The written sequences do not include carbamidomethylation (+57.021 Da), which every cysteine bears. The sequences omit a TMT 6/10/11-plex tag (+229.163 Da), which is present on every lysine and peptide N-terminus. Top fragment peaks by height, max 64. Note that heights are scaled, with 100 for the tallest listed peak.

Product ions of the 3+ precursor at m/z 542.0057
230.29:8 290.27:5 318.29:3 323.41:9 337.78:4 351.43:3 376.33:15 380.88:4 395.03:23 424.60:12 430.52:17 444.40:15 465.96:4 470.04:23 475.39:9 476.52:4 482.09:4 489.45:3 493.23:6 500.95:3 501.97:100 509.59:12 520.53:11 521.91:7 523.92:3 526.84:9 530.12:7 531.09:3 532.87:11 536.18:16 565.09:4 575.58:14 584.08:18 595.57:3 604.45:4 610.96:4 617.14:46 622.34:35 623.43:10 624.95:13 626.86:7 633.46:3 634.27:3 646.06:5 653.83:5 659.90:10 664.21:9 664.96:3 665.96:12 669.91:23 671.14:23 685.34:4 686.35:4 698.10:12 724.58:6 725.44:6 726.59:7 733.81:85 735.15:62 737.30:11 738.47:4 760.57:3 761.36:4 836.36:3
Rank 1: KSNVDFVK
Certainty: 99%
Modified residues: only the fixed ones | Calculated monoisotopic mass: 1622.9964 Da | Precursor error: -0.7 ppm | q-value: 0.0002 | Observed mass: 1622.995 Da | Residues the ladder does not order: K1-N3
Marked peaks: 376.33 = y1+, 475.39 = y2+, 622.34 = y3+, 737.30 = y4+, 836.36 = y5+, 395.03 = b3++, 444.40 = b4++, 501.97 = b5++, 575.58 = b6++, 624.95 = b7++, 536.18 = parent-H2O+++, 476.52 = y2+ isotope, 623.43 = y3+ isotope, 738.47 = y4+ isotope

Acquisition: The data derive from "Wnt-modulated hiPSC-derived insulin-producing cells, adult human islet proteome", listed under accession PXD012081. The sample was sourced from Homo sapiens. The sample: run type: fraction series; material: hiPSC-derived pancreatic endocrine cells and adult pancreatic islets (mixed in TMT pool); extract: basic pH reversed-phase peptide fraction. Peptides were generated by digestion with trypsin. Instrument: Orbitrap Fusion, CID. Fragment m/z values are accurate only to about 0.5.